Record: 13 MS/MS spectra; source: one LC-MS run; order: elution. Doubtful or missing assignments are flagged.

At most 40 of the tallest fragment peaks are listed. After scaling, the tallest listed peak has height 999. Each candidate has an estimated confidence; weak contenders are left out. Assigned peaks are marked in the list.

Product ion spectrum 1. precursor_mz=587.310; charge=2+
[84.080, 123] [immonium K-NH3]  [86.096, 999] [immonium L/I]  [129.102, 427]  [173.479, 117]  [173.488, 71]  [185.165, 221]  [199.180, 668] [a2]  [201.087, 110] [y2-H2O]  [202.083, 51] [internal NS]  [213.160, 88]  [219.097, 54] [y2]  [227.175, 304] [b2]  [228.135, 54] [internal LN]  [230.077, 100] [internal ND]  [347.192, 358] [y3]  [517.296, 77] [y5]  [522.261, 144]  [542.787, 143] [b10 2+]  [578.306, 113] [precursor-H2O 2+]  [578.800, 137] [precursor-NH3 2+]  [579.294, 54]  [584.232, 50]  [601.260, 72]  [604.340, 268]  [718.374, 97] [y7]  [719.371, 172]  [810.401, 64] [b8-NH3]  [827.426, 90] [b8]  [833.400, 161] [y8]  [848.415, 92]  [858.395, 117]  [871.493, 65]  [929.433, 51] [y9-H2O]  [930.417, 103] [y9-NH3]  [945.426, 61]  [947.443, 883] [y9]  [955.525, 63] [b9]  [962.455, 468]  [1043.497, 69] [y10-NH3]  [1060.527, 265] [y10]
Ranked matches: {"ILNDNSGIKEA": "firm, 99%"}
Share of listed intensity explained: 67%; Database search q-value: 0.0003

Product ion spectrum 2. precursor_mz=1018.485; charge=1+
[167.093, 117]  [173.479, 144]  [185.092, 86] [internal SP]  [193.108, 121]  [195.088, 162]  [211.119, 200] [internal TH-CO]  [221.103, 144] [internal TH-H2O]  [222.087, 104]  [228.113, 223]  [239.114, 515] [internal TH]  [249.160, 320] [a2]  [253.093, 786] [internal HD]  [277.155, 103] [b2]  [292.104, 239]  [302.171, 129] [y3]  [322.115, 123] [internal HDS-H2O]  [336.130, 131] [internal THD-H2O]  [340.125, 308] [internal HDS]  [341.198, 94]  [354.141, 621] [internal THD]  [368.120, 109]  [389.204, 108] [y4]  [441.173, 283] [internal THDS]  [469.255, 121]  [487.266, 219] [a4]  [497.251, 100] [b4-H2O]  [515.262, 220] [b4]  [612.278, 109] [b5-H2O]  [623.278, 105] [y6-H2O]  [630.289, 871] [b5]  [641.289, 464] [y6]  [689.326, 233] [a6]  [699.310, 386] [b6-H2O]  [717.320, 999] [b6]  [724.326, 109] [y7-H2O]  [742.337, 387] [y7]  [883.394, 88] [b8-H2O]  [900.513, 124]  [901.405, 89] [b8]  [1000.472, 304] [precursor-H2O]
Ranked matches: {"YLTHDSPSV": "firm, 99%"}
Share of listed intensity explained: 85%; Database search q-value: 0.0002

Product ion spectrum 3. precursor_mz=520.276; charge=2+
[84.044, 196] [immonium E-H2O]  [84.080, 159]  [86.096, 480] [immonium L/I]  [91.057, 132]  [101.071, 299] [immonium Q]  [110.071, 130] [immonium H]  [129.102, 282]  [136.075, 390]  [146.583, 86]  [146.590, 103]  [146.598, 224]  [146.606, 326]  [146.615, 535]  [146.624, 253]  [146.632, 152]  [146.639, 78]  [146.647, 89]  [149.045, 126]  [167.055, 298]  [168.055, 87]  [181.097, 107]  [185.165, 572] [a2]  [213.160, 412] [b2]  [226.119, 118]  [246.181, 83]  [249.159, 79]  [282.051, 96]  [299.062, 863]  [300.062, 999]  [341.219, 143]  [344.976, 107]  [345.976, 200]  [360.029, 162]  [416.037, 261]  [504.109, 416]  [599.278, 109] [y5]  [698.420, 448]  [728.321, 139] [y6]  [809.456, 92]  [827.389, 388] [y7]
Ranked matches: {"VLVESEHQV": "good, 90%"}
Share of listed intensity explained: 27%; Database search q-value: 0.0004

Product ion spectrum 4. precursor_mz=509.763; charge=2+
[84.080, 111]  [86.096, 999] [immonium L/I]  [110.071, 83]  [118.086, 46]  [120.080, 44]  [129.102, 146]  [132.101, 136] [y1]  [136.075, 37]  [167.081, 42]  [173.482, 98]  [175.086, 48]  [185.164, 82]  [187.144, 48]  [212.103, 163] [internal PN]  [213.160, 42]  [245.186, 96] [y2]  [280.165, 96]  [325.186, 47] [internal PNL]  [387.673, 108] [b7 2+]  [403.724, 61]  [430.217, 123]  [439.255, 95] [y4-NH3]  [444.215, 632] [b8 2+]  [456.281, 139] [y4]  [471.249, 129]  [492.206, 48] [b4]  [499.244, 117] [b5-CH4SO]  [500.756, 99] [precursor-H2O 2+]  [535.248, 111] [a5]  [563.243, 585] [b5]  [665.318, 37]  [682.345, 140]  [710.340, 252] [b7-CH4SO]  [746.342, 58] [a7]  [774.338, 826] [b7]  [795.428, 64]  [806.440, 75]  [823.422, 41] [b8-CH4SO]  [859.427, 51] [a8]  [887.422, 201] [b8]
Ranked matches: {"RMM[Oxidation]GAPNLI": "tentative, 50%", "RM[Oxidation]MGAPNLI": "tentative, 45%"}

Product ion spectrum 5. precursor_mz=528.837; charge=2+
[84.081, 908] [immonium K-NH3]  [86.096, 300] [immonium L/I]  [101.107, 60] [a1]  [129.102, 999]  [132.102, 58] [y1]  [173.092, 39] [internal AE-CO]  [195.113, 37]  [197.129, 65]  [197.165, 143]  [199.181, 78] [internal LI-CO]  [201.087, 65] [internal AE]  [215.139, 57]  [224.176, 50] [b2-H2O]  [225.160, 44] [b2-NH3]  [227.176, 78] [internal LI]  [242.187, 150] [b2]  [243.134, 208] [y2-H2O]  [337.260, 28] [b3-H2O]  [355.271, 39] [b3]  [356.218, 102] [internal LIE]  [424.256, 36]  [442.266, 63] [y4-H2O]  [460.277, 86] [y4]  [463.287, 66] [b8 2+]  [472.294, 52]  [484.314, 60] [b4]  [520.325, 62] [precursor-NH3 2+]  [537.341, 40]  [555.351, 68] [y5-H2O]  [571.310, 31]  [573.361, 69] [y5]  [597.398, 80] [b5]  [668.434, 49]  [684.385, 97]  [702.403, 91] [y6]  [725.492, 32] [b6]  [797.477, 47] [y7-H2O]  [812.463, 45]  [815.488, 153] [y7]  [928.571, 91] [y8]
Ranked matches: {"KLIELKAEI": "firm, 99%"}
Share of listed intensity explained: 66%; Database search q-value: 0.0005

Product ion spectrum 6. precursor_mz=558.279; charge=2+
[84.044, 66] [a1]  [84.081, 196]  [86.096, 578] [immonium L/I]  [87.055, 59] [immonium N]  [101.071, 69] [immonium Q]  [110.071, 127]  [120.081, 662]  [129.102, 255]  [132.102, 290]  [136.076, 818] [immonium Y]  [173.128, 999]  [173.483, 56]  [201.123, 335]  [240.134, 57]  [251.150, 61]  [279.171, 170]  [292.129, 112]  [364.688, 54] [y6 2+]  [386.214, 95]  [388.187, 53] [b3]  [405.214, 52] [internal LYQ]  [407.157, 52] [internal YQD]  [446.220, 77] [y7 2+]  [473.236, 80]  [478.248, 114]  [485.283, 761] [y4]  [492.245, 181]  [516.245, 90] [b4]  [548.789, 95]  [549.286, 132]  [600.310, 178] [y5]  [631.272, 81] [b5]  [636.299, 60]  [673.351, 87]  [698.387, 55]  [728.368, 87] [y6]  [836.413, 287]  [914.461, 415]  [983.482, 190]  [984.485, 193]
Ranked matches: {"[Gln->pyro-Glu]-QLYQDPRNV": "firm, 99%"}
Share of listed intensity explained: 37%; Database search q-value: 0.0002
Looks chimeric with: SLSEKQYFL [z=2] - y1 132.102, b2 201.123, y2 279.171, b6 673.351, y5 698.387, b7 836.413, y7 914.461, b8 983.482

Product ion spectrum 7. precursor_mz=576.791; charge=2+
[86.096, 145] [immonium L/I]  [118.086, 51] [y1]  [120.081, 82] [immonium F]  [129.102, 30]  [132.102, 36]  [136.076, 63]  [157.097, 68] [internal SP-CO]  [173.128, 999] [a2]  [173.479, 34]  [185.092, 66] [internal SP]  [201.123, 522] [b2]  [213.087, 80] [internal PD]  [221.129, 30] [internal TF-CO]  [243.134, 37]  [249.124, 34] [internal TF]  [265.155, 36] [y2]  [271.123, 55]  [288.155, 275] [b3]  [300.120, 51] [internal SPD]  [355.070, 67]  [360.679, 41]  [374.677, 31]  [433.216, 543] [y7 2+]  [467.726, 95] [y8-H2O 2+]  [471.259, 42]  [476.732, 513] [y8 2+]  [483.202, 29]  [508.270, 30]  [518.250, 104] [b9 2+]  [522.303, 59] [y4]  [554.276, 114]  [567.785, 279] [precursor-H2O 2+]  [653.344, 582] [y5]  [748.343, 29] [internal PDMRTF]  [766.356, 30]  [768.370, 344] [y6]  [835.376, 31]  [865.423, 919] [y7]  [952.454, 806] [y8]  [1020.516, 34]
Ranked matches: {"SLSPDMRTFV": "firm, 99%"}
Share of listed intensity explained: 90%; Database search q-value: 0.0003

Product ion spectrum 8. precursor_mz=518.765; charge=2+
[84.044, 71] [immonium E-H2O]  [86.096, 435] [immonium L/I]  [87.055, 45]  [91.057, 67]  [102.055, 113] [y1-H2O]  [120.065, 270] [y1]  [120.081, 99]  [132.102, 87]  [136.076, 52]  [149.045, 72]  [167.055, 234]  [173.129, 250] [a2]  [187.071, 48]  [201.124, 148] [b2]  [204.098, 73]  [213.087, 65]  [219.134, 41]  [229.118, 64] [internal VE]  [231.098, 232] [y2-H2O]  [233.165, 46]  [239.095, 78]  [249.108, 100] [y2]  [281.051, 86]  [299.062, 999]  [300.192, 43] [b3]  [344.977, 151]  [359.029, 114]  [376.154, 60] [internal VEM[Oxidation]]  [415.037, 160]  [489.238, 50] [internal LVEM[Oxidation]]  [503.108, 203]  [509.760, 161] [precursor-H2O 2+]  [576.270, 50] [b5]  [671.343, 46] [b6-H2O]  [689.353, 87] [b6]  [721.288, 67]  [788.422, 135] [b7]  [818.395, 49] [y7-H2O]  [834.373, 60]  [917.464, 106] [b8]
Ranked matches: {"SLVEM[Oxidation]LVET": "firm, 99%"}
Share of listed intensity explained: 46%; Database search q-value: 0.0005

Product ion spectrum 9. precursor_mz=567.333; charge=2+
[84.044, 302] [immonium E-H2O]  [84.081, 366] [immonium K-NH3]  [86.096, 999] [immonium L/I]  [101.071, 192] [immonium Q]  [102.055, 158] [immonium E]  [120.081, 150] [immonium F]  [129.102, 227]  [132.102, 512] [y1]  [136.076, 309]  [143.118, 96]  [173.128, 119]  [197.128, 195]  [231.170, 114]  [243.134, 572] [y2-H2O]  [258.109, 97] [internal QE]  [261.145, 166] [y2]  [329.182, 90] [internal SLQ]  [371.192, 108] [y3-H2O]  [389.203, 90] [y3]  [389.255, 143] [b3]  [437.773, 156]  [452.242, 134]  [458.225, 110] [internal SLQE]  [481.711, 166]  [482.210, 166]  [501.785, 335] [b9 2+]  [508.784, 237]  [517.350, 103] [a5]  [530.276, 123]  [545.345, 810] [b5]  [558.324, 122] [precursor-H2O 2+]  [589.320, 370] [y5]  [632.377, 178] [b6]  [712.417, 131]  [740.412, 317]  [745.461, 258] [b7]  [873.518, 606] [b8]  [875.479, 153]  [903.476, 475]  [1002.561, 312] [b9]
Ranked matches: {"KLFGVSLQEL": "firm, 99%"}
Share of listed intensity explained: 70%; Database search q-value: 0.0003

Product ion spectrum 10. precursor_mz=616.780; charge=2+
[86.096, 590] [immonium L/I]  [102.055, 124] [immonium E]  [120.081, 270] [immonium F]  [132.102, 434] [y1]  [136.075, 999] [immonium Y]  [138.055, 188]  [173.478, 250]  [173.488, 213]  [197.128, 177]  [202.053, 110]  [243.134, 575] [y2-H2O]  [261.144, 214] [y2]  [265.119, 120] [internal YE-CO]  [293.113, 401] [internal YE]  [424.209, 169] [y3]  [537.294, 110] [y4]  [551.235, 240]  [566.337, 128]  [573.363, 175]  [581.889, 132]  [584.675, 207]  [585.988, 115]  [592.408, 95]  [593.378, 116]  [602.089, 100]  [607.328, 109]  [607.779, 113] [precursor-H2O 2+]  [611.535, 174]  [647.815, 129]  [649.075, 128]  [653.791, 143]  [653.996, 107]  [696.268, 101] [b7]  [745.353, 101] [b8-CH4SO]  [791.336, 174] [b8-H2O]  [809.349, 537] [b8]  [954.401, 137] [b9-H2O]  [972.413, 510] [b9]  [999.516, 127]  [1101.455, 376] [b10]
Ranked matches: {"AM[Oxidation]FGGDTLYEL": "good, 90%"}
Share of listed intensity explained: 66%; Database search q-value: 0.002

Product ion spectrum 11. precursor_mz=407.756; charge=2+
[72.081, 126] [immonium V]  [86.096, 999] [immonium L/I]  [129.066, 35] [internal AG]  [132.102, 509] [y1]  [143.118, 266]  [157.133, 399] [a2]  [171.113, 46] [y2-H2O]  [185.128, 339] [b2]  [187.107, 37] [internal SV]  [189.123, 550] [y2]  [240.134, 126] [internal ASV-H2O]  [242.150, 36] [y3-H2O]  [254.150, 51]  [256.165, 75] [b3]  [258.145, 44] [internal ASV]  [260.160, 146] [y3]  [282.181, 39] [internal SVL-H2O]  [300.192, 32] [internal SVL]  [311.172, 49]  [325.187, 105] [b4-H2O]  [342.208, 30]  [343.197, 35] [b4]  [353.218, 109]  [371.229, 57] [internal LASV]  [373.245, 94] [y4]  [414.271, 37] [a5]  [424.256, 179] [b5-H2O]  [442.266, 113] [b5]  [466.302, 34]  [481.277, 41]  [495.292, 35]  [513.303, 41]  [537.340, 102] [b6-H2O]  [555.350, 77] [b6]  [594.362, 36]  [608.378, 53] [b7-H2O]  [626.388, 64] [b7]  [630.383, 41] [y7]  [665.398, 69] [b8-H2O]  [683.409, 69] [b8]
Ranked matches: {"ALASVLAGL": "firm, 99%"}
Share of listed intensity explained: 87%; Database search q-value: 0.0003

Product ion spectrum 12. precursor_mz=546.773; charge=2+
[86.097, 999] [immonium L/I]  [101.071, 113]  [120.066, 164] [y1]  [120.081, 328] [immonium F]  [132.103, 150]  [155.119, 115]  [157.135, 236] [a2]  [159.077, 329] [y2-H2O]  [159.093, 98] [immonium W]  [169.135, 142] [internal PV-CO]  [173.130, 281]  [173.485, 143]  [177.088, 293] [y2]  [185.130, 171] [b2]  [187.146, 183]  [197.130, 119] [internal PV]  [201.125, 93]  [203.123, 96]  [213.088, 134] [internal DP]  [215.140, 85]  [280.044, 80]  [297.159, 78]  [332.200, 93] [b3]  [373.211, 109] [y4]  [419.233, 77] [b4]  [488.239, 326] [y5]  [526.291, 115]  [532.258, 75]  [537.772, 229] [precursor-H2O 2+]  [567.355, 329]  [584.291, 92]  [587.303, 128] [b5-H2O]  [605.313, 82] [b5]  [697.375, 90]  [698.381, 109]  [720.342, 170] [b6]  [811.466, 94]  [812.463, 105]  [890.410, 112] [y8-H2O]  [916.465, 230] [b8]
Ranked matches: {"ALFSWDPVGT": "firm, 99%"}
Share of listed intensity explained: 65%; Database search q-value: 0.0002

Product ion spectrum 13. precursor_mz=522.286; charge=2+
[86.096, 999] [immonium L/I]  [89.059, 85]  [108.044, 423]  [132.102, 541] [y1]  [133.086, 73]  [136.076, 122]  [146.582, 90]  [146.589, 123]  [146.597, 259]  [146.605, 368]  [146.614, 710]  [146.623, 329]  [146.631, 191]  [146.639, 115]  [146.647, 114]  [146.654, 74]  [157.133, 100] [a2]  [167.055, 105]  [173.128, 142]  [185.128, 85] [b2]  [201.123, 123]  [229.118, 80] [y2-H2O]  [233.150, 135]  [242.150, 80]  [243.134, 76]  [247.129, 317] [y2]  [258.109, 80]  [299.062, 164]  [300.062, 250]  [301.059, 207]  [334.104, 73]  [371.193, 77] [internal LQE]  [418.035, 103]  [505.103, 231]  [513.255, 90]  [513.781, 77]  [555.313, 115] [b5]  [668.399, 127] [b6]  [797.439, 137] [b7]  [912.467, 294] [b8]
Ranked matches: {"ALLQELEDL": "fair, 70%", "IQAIELEDL": "speculative, 20%", "LQALEELDL": "speculative, 5%"}

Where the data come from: Taxon: Homo sapiens. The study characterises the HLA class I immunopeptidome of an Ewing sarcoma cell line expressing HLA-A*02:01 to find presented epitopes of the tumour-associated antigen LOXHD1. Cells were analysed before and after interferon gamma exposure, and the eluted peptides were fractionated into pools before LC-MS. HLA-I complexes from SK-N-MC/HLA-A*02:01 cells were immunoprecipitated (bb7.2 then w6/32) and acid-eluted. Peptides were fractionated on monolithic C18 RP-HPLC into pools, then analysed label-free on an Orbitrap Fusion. The sample: run type: fraction series; strain: SK-N-MC expressing HLA-A*02:01; material: cells; health: Ewing sarcoma; treatment: interferon gamma; dose: 100 IU/mL; time: 24 h; extract: HLA class I peptides (bb7.2 immunoprecipitation); fraction: 2. Which protease was used? None; the peptides were measured undigested. MS/MS on Orbitrap Fusion, fragmentation by HCD.